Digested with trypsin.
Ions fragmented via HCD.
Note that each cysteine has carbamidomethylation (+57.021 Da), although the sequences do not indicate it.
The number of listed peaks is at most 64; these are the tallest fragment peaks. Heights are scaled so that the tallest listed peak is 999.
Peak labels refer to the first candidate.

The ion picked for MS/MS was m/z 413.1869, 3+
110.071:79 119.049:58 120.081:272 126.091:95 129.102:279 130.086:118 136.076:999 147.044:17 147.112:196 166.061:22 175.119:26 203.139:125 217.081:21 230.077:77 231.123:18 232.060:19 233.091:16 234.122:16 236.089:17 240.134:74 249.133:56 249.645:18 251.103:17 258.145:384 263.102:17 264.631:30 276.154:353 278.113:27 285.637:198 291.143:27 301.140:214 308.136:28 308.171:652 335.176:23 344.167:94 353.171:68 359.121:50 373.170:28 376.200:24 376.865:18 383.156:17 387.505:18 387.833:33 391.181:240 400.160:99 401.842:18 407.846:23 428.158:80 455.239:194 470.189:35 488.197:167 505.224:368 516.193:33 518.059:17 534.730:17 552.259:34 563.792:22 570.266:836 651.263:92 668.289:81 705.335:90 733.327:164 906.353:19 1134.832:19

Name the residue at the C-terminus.
Lysine, written K.

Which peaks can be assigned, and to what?
110.07 imm(H) | 120.08 imm(F) | 129.10 y1-H2O | 130.09 y1-NH3 | 136.08 imm(Y) | 147.11 y1 | 230.08 internal ND | 258.15 y2-H2O | 263.10 internal FD | 276.15 y2 | 278.11 internal YN | 285.64 b4 2+ | 291.14 b2-NH3 | 308.17 b2 | 359.12 internal NDE | 373.17 y3-H2O | 383.16 y6-H2O 2+ | 391.18 y3 | 400.16 internal HFD | 455.24 b3 | 488.20 y4-NH3 | 505.22 y4 | 552.26 b4-H2O | 570.27 b4 | 651.26 y5-NH3 | 668.29 y5 | 705.34 a5 | 733.33 b5

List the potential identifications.
[+42.0106]-KHFDYNDEK - 0.95

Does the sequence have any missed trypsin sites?
Yes: after K1 (1 in all).